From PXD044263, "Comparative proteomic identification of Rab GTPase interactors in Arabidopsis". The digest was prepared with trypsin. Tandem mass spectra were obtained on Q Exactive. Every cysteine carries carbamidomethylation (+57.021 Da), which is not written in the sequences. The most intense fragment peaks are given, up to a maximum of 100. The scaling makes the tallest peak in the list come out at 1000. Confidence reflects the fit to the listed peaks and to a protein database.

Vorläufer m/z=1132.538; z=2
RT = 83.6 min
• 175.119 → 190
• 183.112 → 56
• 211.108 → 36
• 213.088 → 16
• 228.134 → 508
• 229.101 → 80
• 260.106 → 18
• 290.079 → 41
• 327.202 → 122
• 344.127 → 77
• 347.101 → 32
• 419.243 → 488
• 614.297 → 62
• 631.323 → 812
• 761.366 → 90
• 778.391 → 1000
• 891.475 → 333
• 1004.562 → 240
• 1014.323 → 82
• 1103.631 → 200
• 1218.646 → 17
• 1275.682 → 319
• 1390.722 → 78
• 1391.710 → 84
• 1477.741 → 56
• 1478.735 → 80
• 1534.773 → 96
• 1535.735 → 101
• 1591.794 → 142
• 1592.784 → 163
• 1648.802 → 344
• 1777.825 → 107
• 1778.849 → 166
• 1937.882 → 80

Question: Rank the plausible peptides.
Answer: LNVCEGGGSDGDVLIFPDMIR (secure, 99%)

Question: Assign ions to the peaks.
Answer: 175.119 y1, 211.108 b2-NH3, 213.088 PD internal, 228.134 b2, 260.106 VC internal, 290.079 CE internal, 327.202 b3, 344.127 PDM internal, 347.101 CEG internal, 419.243 y3, 614.297 y5-NH3, 631.323 y5, 761.366 y6-NH3, 778.391 y6, 891.475 y7, 1004.562 y8, 1103.631 y9, 1218.646 y10, 1275.682 y11, 1390.722 y12, 1477.741 y13, 1478.735 y13 M+1, 1534.773 y14, 1591.794 y15, 1648.802 y16, 1777.825 y17, 1937.882 y18

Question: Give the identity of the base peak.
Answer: The ion observed at m/z 778.391 is y6. It represents the last 6 residues (FPDMIR), charge 1+.

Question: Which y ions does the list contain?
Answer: y1, y3, y5, y6, y7, y8, y9, y10, y11, y12, y13, y14, y15, y16, y17 and y18.

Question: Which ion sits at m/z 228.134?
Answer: m/z 228.134 is b2: the first 2 residues (LN), charge 1+.